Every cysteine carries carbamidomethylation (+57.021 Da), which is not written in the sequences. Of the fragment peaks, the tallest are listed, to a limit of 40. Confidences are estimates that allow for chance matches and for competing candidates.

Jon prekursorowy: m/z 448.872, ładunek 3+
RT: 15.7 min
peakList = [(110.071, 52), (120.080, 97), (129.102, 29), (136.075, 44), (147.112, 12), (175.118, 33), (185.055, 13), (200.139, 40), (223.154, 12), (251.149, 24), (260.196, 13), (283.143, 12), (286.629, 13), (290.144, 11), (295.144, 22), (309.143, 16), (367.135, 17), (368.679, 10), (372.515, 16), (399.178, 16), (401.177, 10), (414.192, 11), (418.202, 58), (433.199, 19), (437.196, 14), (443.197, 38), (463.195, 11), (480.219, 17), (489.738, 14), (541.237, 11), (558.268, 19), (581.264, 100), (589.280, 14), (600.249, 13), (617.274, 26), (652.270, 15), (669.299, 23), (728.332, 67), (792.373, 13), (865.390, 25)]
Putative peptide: DNHLHFYQDR
ID confidence: 0.99
Formula: C59H81N19O18
Cleavages seen: 8 of 9
From protein: Actin filament-associated protein 1-like 2 (AFAP1L2, Q8N4X5)
Location: 377-386
Organism: Homo sapiens
Residues whose order the peaks leave open: D1-N2
Explained peaks: {"immonium H": 110.07, "immonium F": 120.08, "immonium Y": 136.08, "y1": 175.12, "internal HL-CO": 223.15, "internal HL": 251.15, "y2": 290.14, "b5++": 309.14, "b3": 367.14, "y8+++": 372.52, "y3-NH3": 401.18, "y3": 418.20, "y6++": 433.20, "p-NH3+++": 443.20, "b4-NH3": 463.20, "b4": 480.22, "y7++": 489.74, "y8++": 558.27, "y4": 581.26, "a5": 589.28, "b5-NH3": 600.25, "b5": 617.27, "y5": 728.33, "y6": 865.39}

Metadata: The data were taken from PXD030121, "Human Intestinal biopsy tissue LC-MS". Derived from Homo sapiens. Conditions of this sample: material: colon biopsy tissue; clinical group: severe ulcerative colitis; treatment: none (no infliximab history). The proteins had been digested by trypsin. Acquisition: HCD on Orbitrap Exploris 480.